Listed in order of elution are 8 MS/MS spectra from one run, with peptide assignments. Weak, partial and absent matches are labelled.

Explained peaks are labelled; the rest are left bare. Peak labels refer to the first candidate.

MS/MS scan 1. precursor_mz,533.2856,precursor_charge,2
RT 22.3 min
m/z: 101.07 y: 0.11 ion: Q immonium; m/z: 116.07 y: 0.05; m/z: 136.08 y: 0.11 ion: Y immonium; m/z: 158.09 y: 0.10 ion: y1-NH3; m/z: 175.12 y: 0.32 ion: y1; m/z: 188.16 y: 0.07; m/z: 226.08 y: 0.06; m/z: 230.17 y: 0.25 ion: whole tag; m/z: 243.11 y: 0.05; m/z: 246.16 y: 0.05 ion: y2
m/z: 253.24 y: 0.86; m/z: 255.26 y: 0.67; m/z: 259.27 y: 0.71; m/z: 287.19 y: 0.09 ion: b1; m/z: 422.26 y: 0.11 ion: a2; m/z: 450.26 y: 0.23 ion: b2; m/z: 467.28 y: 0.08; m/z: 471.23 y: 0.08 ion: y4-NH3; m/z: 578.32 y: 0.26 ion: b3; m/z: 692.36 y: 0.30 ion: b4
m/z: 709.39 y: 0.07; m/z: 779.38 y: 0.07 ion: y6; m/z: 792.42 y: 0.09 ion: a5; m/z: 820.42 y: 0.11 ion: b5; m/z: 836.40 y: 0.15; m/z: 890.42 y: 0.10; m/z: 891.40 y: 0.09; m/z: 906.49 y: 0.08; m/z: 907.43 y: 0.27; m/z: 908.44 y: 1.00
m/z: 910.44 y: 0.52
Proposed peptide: [TMT6plex]-GYQNQAR
How sure: 90%

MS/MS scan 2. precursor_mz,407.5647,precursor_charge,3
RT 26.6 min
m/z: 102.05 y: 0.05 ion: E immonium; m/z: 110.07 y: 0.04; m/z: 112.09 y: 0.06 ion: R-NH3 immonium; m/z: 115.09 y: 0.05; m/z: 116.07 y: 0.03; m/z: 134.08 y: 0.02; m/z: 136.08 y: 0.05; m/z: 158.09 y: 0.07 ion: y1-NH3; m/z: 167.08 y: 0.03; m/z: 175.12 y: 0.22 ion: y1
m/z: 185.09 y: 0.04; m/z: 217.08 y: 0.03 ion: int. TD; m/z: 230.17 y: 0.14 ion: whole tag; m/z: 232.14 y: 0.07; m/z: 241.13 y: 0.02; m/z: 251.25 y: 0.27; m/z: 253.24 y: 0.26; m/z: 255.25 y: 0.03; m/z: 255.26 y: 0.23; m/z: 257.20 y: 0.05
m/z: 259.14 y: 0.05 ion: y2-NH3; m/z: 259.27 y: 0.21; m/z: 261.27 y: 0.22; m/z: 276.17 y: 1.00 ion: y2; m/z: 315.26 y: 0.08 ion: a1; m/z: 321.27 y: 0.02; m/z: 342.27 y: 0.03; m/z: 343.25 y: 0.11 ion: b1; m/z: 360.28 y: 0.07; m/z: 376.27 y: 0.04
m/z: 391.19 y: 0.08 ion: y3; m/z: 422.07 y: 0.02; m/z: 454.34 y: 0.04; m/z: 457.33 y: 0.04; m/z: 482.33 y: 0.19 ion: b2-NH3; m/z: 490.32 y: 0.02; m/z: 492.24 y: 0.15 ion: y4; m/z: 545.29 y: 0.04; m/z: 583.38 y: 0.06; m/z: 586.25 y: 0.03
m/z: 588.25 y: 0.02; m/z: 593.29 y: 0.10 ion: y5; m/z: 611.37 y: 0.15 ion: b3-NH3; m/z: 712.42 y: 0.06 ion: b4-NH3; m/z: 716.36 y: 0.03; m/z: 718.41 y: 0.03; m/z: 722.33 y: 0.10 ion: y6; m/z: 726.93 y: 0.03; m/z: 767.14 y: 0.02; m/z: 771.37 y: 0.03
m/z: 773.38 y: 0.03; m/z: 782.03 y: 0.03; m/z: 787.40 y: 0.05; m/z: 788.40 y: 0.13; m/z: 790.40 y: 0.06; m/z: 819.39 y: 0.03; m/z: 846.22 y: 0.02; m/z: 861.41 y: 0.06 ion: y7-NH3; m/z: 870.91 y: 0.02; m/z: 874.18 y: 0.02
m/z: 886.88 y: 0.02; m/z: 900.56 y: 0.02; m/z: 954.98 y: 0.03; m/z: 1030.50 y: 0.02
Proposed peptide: [TMT6plex]-IRETTDTR
How sure: 99%

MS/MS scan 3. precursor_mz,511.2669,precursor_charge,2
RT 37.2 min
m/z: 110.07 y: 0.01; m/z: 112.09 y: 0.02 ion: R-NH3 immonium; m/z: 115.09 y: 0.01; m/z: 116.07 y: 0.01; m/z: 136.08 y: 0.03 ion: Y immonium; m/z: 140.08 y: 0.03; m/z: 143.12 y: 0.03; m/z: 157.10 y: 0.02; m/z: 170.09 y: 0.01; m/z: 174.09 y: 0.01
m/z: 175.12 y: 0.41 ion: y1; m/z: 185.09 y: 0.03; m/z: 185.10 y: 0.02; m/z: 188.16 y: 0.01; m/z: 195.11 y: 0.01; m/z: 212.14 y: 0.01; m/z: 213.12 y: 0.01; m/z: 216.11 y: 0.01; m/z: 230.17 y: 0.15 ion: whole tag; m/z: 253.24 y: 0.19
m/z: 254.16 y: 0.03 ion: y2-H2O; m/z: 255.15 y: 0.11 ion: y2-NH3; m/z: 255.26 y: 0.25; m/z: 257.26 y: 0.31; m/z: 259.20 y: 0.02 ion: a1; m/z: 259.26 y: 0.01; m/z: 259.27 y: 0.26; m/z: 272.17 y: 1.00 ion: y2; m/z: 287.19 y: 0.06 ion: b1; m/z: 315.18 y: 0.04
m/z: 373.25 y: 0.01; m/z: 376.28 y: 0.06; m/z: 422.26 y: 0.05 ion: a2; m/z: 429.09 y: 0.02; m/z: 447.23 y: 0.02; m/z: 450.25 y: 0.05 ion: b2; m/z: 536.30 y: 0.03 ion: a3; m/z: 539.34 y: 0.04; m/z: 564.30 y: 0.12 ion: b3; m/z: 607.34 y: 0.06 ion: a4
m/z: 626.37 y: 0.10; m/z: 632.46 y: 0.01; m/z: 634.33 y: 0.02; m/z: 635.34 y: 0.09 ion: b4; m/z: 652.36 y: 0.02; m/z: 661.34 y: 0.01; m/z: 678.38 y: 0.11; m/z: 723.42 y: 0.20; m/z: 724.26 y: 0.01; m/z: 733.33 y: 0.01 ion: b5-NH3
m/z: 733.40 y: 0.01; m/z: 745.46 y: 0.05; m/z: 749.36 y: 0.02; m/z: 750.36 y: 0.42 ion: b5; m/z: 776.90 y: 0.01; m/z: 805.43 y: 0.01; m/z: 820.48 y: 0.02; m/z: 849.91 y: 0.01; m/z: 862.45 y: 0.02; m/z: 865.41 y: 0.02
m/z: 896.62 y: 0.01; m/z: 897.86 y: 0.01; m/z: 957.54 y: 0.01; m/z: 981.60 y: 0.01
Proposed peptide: [TMT6plex]-GYNADPR
How sure: 75%

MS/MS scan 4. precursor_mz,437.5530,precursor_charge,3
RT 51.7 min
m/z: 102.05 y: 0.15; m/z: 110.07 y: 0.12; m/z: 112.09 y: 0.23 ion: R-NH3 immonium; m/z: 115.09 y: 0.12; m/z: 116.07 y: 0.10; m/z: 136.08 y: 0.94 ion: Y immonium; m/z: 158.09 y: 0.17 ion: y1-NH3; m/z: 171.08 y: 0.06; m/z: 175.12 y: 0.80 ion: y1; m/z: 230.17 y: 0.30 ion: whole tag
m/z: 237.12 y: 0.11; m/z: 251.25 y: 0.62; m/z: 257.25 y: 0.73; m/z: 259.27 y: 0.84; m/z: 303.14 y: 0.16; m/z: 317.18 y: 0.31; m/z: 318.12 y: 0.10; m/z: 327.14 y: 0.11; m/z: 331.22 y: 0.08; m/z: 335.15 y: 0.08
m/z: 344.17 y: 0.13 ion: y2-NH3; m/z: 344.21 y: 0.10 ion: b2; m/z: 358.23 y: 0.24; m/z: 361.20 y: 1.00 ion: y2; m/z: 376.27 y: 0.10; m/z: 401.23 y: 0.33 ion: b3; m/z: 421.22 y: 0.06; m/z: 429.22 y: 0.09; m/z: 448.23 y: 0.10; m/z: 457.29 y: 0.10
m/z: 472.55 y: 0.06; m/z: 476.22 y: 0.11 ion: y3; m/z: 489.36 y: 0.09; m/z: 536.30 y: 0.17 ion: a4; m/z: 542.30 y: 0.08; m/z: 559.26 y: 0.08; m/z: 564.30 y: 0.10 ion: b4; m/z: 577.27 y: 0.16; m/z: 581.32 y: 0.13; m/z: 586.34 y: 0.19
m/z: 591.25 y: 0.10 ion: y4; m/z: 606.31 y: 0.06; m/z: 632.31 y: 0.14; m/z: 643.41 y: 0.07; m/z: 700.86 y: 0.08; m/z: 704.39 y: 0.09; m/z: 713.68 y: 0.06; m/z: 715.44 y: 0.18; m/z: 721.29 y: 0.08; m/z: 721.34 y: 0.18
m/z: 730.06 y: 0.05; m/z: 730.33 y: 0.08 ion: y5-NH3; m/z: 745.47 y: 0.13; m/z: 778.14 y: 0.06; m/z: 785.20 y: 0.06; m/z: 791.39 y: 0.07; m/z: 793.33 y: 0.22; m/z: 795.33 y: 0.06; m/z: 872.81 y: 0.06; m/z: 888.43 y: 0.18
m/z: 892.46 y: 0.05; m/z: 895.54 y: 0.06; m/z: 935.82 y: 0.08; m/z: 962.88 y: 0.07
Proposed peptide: [TMT6plex]-GGGYRDDWR
How sure: 98%

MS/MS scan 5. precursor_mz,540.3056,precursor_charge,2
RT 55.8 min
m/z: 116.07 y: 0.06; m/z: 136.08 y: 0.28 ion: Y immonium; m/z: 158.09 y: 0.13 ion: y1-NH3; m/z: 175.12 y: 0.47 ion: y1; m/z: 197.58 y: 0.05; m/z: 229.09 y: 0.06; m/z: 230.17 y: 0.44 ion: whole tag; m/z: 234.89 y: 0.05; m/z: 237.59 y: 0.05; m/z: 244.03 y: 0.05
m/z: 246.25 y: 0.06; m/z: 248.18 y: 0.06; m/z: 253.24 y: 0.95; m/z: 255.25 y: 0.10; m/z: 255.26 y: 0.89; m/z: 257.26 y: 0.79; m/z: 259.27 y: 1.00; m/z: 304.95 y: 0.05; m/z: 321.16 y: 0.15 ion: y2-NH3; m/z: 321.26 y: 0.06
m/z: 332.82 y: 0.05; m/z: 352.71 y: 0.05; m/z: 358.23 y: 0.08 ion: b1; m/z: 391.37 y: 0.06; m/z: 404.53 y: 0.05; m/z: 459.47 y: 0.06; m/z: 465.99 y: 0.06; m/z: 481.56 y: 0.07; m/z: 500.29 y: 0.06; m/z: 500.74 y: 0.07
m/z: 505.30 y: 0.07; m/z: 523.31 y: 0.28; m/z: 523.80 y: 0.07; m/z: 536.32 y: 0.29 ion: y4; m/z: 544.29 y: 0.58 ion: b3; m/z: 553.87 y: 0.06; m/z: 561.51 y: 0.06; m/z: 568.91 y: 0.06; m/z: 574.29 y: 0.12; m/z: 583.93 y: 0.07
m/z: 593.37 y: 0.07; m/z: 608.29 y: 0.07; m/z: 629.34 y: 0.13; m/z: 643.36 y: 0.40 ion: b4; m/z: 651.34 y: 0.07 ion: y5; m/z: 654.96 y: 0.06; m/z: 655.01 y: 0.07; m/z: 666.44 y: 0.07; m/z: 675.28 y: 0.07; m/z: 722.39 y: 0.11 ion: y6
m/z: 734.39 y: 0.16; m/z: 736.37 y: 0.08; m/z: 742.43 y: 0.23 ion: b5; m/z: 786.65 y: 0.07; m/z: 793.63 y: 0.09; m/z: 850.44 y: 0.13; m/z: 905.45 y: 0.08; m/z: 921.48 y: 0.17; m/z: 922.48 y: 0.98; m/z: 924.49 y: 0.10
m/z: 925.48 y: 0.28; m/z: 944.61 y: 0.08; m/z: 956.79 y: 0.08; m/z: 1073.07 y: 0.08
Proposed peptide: [TMT6plex]-QADVVYR
How sure: 95%

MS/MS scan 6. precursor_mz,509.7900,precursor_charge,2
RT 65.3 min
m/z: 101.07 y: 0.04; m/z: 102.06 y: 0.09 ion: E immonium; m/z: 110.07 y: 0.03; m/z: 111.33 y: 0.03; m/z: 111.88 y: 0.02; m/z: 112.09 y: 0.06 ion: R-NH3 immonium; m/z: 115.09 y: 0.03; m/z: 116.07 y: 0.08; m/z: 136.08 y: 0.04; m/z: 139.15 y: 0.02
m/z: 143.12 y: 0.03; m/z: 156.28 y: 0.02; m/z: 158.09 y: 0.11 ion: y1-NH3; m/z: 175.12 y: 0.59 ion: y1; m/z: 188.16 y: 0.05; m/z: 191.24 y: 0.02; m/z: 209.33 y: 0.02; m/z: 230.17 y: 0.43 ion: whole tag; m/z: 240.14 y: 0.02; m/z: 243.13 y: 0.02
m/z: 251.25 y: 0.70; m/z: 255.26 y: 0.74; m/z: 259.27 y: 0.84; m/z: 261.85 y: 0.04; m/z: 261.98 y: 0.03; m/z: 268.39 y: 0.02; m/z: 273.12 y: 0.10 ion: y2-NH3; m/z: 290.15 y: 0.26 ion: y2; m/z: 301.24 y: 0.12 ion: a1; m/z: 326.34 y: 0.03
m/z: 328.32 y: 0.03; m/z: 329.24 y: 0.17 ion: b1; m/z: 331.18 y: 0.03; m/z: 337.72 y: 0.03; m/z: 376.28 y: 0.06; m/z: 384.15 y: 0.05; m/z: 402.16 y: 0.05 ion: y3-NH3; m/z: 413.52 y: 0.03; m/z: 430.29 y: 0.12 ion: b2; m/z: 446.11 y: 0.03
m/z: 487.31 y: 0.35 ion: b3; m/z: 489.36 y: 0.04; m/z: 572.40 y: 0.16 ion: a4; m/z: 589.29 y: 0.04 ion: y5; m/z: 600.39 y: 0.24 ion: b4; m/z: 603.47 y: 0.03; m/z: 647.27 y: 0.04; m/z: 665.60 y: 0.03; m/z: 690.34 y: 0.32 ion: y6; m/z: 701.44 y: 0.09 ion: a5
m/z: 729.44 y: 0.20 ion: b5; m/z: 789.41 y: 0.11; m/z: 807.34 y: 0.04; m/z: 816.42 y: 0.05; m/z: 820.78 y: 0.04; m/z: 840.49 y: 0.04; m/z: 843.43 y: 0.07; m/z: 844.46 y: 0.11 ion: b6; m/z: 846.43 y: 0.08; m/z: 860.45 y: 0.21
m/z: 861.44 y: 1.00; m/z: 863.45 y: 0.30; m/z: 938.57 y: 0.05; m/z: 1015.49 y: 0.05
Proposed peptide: [TMT6plex]-VTGLEDR
How sure: 85%

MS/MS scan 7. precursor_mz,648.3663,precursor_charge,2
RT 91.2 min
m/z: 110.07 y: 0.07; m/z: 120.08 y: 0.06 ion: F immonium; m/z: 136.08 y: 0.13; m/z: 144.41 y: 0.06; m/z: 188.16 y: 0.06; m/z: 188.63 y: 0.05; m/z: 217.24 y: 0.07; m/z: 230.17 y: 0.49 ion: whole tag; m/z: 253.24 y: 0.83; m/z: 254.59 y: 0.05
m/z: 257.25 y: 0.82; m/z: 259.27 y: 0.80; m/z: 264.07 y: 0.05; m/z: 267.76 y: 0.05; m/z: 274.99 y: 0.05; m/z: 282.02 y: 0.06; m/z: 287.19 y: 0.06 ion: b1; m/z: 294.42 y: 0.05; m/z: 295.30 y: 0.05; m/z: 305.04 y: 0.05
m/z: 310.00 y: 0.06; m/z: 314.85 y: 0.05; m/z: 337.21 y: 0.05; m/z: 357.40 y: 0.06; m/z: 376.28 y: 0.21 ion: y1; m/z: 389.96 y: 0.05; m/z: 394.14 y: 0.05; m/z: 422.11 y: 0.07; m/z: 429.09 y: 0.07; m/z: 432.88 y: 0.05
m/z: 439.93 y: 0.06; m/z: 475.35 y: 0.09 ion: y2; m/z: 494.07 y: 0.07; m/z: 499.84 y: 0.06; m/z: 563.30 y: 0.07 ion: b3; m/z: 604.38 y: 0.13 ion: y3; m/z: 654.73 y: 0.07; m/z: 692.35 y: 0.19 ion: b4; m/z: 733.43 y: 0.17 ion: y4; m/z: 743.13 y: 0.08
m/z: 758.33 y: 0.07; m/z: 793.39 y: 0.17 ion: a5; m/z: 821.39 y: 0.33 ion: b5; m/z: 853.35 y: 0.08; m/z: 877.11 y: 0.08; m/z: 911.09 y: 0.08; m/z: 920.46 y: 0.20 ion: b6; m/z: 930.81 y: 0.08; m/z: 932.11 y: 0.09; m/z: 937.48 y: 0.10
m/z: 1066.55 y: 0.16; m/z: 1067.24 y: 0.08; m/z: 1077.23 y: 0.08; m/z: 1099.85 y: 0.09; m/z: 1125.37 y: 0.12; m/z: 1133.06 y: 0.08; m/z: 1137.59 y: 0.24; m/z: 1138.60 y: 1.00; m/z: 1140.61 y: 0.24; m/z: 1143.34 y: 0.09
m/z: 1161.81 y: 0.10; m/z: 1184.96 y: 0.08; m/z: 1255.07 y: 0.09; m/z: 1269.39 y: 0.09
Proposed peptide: [TMT6plex]-GFEEEVK[TMT6plex]
How sure: 65%

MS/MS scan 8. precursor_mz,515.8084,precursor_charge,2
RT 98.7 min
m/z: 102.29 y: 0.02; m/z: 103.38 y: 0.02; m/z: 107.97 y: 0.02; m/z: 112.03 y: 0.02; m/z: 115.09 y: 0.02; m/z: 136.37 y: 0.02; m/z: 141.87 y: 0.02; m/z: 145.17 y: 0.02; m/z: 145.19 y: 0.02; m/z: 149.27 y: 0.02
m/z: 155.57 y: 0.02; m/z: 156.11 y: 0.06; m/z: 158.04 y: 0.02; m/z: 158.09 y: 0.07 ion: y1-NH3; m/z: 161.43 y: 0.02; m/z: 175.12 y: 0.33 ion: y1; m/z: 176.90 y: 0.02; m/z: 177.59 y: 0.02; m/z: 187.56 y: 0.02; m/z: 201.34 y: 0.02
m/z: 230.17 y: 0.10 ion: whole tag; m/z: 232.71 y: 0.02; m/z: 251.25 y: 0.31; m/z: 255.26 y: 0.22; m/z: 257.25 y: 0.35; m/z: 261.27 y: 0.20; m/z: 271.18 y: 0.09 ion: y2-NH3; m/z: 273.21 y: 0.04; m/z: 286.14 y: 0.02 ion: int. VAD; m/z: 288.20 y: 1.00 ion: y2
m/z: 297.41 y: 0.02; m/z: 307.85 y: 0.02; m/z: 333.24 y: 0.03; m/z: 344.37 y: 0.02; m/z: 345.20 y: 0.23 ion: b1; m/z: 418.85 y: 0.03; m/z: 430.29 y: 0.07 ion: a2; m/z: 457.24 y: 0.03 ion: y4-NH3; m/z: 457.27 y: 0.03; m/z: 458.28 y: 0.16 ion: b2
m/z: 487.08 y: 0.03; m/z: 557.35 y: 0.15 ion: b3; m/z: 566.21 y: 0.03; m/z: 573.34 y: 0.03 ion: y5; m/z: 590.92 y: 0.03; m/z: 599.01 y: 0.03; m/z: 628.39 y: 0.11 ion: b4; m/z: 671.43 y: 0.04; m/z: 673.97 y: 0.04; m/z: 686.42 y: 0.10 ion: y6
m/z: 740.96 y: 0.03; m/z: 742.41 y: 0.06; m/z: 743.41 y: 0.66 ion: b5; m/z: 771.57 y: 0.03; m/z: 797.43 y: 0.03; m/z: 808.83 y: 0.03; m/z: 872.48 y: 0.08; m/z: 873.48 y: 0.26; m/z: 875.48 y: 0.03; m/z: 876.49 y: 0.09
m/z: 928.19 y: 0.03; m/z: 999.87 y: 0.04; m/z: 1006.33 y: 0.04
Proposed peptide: [TMT6plex]-DIVADIR
How sure: 80%

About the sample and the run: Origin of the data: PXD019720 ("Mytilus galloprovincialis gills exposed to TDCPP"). The sample originates from Mytilus galloprovincialis. Sample conditions: run type: fraction series; material: gills; mixed conditions: control, solvent control (acetone) and TDCPP 10 µg/L at 7 and 28 days; extract: high pH reversed-phase peptide fraction; fraction: fraction 2. The protease used was trypsin. The experiment used LTQ Orbitrap Elite as its mass spectrometer.